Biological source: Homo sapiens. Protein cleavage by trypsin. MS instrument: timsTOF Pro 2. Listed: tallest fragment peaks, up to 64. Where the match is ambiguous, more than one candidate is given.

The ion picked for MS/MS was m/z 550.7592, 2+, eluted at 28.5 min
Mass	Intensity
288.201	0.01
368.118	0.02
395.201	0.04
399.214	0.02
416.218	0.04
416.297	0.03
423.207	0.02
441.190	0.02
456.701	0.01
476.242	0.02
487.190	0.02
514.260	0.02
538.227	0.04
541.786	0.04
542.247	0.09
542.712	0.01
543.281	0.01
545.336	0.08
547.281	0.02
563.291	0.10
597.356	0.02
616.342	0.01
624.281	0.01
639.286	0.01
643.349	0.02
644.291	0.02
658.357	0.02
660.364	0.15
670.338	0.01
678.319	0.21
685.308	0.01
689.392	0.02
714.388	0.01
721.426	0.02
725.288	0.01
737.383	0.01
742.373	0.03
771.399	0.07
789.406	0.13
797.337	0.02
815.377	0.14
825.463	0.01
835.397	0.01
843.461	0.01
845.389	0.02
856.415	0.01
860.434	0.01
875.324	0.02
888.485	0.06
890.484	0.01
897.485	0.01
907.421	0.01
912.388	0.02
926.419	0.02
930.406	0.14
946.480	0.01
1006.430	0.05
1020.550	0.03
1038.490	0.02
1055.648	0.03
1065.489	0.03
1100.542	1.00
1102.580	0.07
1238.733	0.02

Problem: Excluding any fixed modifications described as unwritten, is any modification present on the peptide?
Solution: Negative.

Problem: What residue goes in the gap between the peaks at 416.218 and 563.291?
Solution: The residue mass of phenylalanine (F) is 147.068, which matches the gap of 147.073.

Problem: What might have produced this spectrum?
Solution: GLDHDFGPSR
Chance of being right: 99%

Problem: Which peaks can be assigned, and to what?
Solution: 368.118 (int DHD); 416.218 (y4); 456.701 (y8-H2O++); 538.227 (b5); 542.247 (prec-NH3++); 563.291 (y5); 678.319 (y6); 815.377 (y7); 912.388 (y8-H2O); 930.406 (y8)

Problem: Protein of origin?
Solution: Tight junction protein 2 (TJP2, Q9UDY2), residues 224 to 233.

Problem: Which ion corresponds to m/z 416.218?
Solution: The ion y4 gives the peak at m/z 416.218; it corresponds to the last 4 residues (GPSR), charge 1+.